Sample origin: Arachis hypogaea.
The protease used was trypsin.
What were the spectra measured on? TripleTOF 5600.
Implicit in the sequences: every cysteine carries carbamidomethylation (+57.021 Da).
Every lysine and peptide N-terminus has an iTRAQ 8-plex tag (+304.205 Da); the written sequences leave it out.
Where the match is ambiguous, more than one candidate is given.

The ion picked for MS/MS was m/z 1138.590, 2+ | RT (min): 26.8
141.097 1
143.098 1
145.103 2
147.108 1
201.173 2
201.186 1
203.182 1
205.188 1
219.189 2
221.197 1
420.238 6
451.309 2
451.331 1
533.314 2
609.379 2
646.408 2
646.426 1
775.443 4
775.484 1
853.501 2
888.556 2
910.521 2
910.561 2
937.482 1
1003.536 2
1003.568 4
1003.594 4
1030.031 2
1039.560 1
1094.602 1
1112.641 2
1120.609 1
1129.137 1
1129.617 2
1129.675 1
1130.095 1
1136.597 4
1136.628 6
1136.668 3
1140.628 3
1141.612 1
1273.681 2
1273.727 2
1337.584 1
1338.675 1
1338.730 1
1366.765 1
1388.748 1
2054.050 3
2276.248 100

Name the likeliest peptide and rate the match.
DILEIDHPEGPFGTK
Certainty: confident

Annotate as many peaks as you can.
b1 420.238
y1 451.309
b2 533.314
y3 609.379
b3 646.408
b4 775.443
y5 853.501
y6 910.521
b6 1003.568
y7 1039.560
parent-H2O^2 1129.617
parent-NH3^2 1130.095
y8 1136.628
b7 1140.628
y9 1273.681

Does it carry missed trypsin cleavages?
None.

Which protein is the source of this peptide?
Cytochrome c oxidase subunit 5b-2 (Ahy_A09g046626, A0A445BQC1), residues 88 to 102 (other genes whose proteins hold it: 1).